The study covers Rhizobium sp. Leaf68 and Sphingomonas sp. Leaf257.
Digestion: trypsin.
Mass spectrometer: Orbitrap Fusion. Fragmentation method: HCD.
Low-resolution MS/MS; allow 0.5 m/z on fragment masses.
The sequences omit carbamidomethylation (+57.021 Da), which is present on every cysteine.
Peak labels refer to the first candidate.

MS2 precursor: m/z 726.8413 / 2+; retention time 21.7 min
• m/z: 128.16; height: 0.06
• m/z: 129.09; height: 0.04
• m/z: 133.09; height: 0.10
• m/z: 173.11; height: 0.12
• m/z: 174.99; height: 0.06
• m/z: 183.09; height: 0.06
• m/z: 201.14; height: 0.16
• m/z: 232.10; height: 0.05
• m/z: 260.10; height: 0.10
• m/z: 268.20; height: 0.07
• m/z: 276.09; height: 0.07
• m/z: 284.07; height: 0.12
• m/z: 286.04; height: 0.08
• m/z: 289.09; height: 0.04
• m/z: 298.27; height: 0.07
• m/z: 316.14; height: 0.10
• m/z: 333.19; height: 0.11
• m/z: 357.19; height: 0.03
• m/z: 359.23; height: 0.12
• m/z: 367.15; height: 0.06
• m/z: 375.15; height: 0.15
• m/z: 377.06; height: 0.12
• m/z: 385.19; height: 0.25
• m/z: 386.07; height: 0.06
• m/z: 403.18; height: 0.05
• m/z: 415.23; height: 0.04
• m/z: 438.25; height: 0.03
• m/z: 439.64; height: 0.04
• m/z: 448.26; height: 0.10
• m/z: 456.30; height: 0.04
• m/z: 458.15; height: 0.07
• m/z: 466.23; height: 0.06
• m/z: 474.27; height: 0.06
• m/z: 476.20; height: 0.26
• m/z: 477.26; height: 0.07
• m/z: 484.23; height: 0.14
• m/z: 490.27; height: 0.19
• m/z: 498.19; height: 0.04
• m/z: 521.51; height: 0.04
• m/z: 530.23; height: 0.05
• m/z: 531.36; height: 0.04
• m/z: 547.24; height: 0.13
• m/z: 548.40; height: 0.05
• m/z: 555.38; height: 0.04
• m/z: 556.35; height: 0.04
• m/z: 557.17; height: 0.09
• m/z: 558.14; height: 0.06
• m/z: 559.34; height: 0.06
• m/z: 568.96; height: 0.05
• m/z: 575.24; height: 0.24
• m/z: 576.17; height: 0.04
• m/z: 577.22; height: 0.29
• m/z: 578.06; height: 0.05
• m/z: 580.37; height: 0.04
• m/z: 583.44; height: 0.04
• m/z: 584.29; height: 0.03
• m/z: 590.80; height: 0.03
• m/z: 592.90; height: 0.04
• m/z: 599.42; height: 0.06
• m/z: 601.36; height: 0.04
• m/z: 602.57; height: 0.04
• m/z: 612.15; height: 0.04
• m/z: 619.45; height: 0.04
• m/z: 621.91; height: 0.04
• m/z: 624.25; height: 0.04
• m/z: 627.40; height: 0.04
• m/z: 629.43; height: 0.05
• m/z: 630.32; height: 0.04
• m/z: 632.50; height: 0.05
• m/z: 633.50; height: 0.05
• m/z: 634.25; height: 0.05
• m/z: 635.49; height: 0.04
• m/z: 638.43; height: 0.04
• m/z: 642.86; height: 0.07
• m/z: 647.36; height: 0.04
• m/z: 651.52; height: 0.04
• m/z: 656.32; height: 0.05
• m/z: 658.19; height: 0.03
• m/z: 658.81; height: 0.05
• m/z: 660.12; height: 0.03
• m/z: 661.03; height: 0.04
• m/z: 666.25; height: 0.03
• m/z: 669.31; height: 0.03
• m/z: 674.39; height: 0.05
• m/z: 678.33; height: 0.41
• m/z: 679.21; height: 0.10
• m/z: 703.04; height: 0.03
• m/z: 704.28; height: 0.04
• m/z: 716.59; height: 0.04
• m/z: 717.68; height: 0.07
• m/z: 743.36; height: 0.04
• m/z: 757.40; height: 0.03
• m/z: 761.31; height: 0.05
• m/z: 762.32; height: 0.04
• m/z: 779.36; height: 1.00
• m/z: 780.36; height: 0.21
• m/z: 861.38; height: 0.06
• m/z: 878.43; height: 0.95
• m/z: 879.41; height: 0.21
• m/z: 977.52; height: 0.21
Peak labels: 289.09 = y2 | 403.18 = y3 | 490.27 = y4 | 577.22 = y5 | 678.33 = y6 | 779.36 = y7 | 878.43 = y8 | 977.52 = y9 | 201.14 = b2 | 316.14 = b3 | 476.20 = b4 | 575.24 = b5 | 674.39 = b6 | 385.19 = y3-H2O | 861.38 = y8-NH3 | 183.09 = b2-H2O | 458.15 = b4-H2O | 557.17 = b5-H2O | 656.32 = b6-H2O | 757.40 = b7-H2O | 173.11 = a2 | 448.26 = a4 | 547.24 = a5 | 386.07 = y3-H2O M+1 | 477.26 = b4 M+1 | 576.17 = b5 M+1 | 578.06 = y5 M+1 | 679.21 = y6 M+1 | 780.36 = y7 M+1 | 879.41 = y8 M+1
Interpretation: VTDCVVTTSSNNR (very strong, 99%)
PTMs: only the fixed ones
Elemental formula: C56H97N19O24S
Calculated monoisotopic mass: 1451.6675 Da
Intensity explained: 60%
Backbone bonds with an ion: 10 of 12
Source protein: Energy transducer TonB (N4G62_08380, A0ABU5LQN1)
Position in protein: 173-185
Precursor neutral mass: 1451.668 Da
Stretches of unproven order: V1-T2, N12-R13